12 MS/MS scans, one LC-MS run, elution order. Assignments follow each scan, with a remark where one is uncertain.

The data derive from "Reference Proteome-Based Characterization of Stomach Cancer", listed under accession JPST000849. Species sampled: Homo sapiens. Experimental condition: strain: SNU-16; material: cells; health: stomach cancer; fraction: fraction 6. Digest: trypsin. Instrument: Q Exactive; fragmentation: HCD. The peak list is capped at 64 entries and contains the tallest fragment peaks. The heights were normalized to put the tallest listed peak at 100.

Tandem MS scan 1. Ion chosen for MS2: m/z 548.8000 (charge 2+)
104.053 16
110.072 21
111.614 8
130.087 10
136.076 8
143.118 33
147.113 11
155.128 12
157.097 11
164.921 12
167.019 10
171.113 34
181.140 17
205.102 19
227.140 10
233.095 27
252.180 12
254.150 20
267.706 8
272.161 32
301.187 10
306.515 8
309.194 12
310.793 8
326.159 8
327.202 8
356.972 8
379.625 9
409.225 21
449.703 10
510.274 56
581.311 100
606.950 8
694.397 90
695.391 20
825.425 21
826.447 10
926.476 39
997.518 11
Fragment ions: 181.140 y1, 409.225 y4, 510.274 y5, 581.311 y6, 694.397 y7, 825.425 y8, 926.476 y9, 997.518 y10, 171.113 b2, 272.161 b3, 254.150 b3-18, 143.118 a2, 205.102 internal-TM-28, 233.095 internal-TM, 104.053 immonium M
Suggested sequence: VATMLATGGNR(+6)
Estimated probability: 99%
Bonds covered: 8 of 10

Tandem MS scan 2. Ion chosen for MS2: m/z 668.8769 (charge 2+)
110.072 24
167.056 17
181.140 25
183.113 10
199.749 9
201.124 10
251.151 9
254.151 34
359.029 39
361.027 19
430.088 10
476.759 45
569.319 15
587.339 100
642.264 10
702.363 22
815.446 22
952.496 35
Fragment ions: 181.140 y1, 587.339 y5, 702.363 y6, 815.446 y7, 476.759 y8^2, 201.124 b2, 183.113 b2-18, 254.151 b3-18, 251.151 internal-IH, 110.072 immonium H
Suggested sequence: VTAIHIDPATHR(+6)
Estimated probability: 99%
Bonds covered: 6 of 11

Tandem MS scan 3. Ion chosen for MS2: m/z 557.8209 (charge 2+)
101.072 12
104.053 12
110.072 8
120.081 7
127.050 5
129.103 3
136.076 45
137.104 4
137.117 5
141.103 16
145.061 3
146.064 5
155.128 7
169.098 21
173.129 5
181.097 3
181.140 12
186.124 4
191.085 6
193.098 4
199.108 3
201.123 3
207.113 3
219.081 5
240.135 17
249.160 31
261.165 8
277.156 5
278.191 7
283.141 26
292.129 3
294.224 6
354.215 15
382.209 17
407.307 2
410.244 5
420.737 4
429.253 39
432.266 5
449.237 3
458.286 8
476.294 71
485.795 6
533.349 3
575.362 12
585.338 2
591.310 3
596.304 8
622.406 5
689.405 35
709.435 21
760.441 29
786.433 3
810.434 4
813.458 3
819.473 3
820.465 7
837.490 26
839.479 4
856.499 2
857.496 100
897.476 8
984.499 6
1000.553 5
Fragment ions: 181.140 y1, 278.191 y2, 476.294 y4, 575.362 y5, 689.405 y6, 760.441 y7, 857.496 y8, 429.253 y8^2, 485.795 y9^2, 145.061 b2, 261.165 y2-17, 458.286 y4-18, 839.479 y8-18, 420.737 y8-17^2, 127.050 b2-18, 240.135 b3-18, 141.103 internal-PA-28, 169.098 internal-PA, 173.129 internal-SL-28, 181.097 internal-PT-18, 199.108 internal-PT, 201.123 internal-SL, 283.141 internal-PAN, 382.209 internal-PANV
Suggested sequence: GSLPANVPTPR(+6)
Estimated probability: 99%
Bonds covered: 8 of 10

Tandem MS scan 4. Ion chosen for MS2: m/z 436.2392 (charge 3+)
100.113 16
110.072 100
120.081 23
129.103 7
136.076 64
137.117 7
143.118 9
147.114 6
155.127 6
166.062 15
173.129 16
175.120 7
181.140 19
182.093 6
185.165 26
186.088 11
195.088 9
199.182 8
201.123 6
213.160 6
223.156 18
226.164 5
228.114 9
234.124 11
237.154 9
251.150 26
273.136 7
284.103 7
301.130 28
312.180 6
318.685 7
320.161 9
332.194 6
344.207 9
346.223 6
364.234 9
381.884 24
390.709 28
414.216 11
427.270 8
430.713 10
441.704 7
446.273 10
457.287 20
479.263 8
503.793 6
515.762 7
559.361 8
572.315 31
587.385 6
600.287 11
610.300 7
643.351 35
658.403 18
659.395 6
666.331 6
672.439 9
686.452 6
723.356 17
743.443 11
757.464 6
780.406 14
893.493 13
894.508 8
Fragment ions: 181.140 y1, 344.207 y2, 457.287 y3, 572.315 y4, 643.351 y5, 780.406 y6, 390.709 y6^2, 893.493 y7, 503.793 y8^2, 381.884 y9^3, 301.130 b2, 414.216 b3, 273.136 a2, 223.156 internal-HI-28, 251.150 internal-HI, 364.234 internal-HII, 110.072 immonium H, 136.076 immonium Y
Suggested sequence: YHIIHADIYR(+6)
Estimated probability: 99%
Bonds covered: 9 of 9

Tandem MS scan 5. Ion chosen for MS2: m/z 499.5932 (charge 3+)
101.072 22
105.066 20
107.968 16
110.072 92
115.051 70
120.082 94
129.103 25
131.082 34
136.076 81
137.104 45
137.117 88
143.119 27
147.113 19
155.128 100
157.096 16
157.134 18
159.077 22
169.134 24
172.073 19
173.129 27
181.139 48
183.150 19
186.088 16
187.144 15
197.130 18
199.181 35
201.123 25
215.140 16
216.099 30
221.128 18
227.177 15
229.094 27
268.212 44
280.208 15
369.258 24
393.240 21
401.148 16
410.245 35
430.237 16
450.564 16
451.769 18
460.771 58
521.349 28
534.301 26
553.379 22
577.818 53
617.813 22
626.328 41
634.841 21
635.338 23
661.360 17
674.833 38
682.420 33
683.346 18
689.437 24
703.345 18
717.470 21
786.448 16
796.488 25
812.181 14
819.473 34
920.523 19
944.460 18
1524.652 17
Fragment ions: 155.128 y1, 268.212 y2, 369.258 y3, 553.379 y5, 682.420 y6, 819.473 y7, 410.245 y7^2, 920.523 y8, 460.771 y8^2, 534.301 y9^2, 577.818 y10^2, 634.841 y11^2, 115.051 b2, 229.094 b3, 137.117 y1-18, 451.769 y8-18^2, 626.328 y11-17^2, 683.346 y12-17^2, 172.073 internal-GN, 187.144 internal-LT-28, 197.130 internal-LT-18, 215.140 internal-LT, 110.072 immonium H, 120.082 immonium F, 635.338 y11^2 M+1
Suggested sequence: GGNNSFTHEALTLK(+8)
Estimated probability: 99%
Bonds covered: 11 of 13

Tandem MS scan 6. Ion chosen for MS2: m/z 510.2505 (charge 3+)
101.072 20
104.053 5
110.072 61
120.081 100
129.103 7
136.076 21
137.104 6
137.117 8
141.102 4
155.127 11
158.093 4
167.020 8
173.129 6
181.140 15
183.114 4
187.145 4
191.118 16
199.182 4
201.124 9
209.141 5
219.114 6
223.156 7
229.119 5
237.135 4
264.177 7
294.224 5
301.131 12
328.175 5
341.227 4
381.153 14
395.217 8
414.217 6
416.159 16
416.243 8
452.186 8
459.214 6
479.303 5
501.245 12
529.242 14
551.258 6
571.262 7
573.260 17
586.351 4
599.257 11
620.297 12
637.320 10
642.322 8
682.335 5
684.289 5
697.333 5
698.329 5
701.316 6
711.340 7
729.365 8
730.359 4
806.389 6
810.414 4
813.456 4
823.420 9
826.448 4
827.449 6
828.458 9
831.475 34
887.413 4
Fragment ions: 181.140 y1, 328.175 y2, 459.214 y3, 573.260 y4, 701.316 y5, 887.413 y7, 229.119 b2, 529.242 b4, 642.322 b5, 729.365 b6, 264.177 y2-64, 395.217 y3-64, 637.320 y5-64, 684.289 y5-17, 823.420 y7-64, 711.340 b6-18, 810.414 b7-18, 201.124 a2, 501.245 a4, 414.217 internal-YHI, 416.159 internal-DYH, 101.072 immonium Q, 104.053 immonium M, 110.072 immonium H, 136.076 immonium Y
Suggested sequence: LDYHISVQNMM(ox)R(+6)
Estimated probability: 85%
Other candidates: LDYHISVQNM(ox)MR(+6) (10%)
Bonds covered: 9 of 11

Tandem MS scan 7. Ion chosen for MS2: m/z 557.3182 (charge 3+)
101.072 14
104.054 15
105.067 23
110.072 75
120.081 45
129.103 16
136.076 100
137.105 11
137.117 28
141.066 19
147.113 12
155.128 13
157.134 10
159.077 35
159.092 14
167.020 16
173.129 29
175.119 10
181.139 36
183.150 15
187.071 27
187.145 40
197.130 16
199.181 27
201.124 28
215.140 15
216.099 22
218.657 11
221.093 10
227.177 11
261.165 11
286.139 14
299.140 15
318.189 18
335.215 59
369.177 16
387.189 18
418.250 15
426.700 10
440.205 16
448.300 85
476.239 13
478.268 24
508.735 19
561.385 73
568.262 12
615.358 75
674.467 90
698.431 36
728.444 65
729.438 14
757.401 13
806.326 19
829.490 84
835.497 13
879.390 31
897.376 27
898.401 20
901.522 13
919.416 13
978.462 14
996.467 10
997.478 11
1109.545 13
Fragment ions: 181.139 y1, 335.215 y3, 448.300 y4, 561.385 y5, 674.467 y6, 996.467 b10, 1109.545 b11, 261.165 y2-17, 318.189 y3-17, 615.358 y12-18^2, 879.390 b9-18, 440.205 b9-18^2, 978.462 b10-18, 110.072 immonium H, 997.478 b10 M+1
Suggested sequence: TALHGESNSVLIIGPR(+6)
Estimated probability: 90%
Bonds covered: 5 of 15

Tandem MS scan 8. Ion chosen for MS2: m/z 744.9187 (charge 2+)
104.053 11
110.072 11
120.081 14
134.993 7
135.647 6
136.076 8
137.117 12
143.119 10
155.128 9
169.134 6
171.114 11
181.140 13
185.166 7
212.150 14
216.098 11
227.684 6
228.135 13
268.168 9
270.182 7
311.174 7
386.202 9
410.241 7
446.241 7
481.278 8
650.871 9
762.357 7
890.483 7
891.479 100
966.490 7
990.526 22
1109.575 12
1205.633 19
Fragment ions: 181.140 y1, 891.479 y7, 446.241 y7^2, 990.526 y8, 1205.633 y10, 171.114 b2, 650.871 y11-18^2, 481.278 b5-18, 143.119 a2, 216.098 internal-NT, 228.135 internal-IN, 110.072 immonium H, 136.076 immonium Y
Suggested sequence: AVINTVPYDVVHR(+6)
Estimated probability: 75%

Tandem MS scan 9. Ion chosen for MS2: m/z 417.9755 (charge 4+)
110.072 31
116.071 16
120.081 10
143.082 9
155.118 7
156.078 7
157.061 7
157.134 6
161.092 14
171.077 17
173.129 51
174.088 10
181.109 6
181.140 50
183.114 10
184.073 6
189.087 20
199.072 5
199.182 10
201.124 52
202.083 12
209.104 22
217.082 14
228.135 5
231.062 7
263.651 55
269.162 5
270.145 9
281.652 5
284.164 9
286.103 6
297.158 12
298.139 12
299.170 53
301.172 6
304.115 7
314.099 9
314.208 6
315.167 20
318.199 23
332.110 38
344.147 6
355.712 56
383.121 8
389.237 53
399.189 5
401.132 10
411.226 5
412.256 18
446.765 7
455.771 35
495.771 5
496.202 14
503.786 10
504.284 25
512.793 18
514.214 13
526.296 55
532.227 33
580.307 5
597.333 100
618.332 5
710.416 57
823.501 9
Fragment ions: 181.140 y1, 318.199 y2, 389.237 y3, 526.296 y4, 263.651 y4^2, 597.333 y5, 299.170 y5^2, 710.416 y6, 355.712 y6^2, 823.501 y7, 412.256 y7^2, 455.771 y8^2, 512.793 y9^2, 201.124 b2, 532.227 b5, 301.172 y2-17, 580.307 y5-17, 446.765 y8-18^2, 503.786 y9-18^2, 504.284 y9-17^2, 618.332 y11-17^2, 183.114 b2-18, 284.164 b3-18, 399.189 b4-18, 514.214 b5-18, 173.129 a2, 161.092 internal-ST-28, 171.077 internal-ST-18, 174.088 internal-NS-28, 181.109 internal-AH-28, 184.073 internal-NS-18, 189.087 internal-ST, 199.072 internal-TD-18, 202.083 internal-NS, 209.104 internal-AH, 217.082 internal-TD, 228.135 internal-LN, 231.062 internal-DD, 286.103 internal-STD-18, 297.158 internal-LNS-18, 304.115 internal-STD, 314.099 internal-TDD-18, 314.208 internal-SLI, 315.167 internal-LNS, 332.110 internal-TDD, 344.147 internal-DDL, 110.072 immonium H
Suggested sequence: LSTDDLNSLIAHAHR(+6)
Estimated probability: 99%
Bonds covered: 11 of 14

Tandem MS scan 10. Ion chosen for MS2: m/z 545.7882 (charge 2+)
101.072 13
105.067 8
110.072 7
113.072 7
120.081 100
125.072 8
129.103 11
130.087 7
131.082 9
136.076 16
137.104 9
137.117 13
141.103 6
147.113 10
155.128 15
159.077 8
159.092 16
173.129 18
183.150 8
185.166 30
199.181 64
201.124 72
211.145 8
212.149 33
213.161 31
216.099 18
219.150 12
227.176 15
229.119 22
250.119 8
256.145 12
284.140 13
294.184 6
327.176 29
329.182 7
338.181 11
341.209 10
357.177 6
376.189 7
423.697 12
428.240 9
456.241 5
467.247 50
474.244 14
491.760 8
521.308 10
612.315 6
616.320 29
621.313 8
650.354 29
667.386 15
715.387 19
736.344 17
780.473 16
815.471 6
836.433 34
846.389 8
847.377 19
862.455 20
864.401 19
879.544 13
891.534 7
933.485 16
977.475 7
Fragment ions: 155.128 y1, 341.209 y2, 428.240 y3, 616.320 y5, 715.387 y6, 862.455 y7, 229.119 b2, 376.189 b3, 137.117 y1-18, 256.145 y4-18^2, 201.124 a2, 120.081 immonium F, 159.092 immonium W
Suggested sequence: DLFVSTSWK(+8)
Estimated probability: 99%
Bonds covered: 6 of 8

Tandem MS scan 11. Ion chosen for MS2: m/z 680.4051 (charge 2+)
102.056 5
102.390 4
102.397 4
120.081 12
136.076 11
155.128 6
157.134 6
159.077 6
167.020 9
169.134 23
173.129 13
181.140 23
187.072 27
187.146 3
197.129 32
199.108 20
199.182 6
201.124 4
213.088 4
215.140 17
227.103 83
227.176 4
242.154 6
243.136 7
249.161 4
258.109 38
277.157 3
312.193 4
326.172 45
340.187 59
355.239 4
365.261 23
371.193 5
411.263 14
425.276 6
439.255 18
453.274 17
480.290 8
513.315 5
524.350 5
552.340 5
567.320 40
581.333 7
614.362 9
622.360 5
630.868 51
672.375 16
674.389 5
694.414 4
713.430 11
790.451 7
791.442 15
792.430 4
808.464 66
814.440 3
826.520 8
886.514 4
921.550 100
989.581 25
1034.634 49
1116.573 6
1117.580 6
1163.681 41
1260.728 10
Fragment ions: 181.140 y1, 365.261 y3, 480.290 y4, 567.320 y5, 808.464 y7, 921.550 y8, 1034.634 y9, 1163.681 y10, 1260.728 y11, 630.868 y11^2, 197.129 b2, 326.172 b3, 439.255 b4, 552.340 b5, 790.451 y7-18, 791.442 y7-17, 622.360 y11-17^2, 169.134 a2, 411.263 a4, 159.077 internal-DA-28, 173.129 internal-LS-28, 187.072 internal-DA, 199.108 internal-PE-28, 199.182 internal-IL-28, 201.124 internal-LS, 215.140 internal-EI-28, 227.103 internal-PE, 227.176 internal-IL, 243.136 internal-EI, 340.187 internal-PEI, 453.274 internal-PEIL, 581.333 internal-PEILQ, 694.414 internal-PEILQL, 102.056 immonium E
Suggested sequence: VPEILQLSDALR(+6)
Estimated probability: 99%
Bonds covered: 9 of 11

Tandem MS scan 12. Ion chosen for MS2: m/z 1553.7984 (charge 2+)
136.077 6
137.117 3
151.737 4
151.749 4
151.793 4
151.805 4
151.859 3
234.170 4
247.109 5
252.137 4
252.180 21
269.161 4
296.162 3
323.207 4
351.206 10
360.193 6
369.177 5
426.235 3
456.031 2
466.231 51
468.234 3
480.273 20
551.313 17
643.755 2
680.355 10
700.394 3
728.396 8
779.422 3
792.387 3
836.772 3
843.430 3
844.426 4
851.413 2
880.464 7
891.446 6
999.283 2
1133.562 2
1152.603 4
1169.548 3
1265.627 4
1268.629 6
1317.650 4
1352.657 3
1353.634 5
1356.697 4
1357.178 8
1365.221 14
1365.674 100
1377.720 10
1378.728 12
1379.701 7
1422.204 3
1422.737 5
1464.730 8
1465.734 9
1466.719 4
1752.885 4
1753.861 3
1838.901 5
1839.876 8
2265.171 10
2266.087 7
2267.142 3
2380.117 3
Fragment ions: 252.180 y2, 480.273 y4, 551.313 y5, 680.355 y6, 779.422 y7, 880.464 y8, 1377.720 y13, 1464.730 y14, 1838.901 y18, 728.396 b7, 843.430 b8, 1268.629 b12, 137.117 y1-18, 234.170 y2-18, 1356.697 y27-17^2, 247.109 b2-18, 360.193 b3-18, 252.137 internal-PPG, 351.206 internal-PPGV, 369.177 internal-PGVD, 426.235 internal-PTQV, 466.231 internal-PPGVD, 136.077 immonium Y, 844.426 b8 M+1, 1378.728 y13 M+1, 1465.734 y14 M+1
Suggested sequence: YTLPPGVDPTQVSSSLSPEGTLTVEAPMPK(+8)
Estimated probability: 90%
Bonds covered: 11 of 29